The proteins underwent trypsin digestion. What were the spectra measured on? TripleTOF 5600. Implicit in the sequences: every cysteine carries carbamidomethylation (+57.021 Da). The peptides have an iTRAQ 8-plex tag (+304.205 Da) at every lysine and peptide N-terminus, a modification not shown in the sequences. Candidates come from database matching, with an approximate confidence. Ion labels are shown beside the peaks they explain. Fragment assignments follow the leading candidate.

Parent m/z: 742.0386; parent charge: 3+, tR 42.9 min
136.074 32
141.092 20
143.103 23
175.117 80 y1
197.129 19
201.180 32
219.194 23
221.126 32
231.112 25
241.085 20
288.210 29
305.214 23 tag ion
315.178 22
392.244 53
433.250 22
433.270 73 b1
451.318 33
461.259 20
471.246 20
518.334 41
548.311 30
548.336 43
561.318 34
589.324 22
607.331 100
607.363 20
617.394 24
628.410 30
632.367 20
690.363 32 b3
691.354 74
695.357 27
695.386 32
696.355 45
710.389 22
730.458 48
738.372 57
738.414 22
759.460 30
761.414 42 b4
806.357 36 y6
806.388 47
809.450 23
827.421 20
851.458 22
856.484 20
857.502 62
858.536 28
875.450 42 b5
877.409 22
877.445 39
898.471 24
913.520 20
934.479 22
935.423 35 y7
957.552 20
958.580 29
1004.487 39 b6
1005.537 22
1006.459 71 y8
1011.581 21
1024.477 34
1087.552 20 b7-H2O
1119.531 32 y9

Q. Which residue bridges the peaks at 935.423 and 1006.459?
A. Between the peaks lies a gap of 71.036, matching alanine (A), for which the residue mass is 71.037.

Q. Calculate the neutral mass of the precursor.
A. Evaluating 3 × (m/z − 1.00728) gives 2223.094 Da.

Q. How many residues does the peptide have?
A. Residues: 16.

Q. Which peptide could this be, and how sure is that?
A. QQEANETLAEMEEELR
Estimated probability: 99%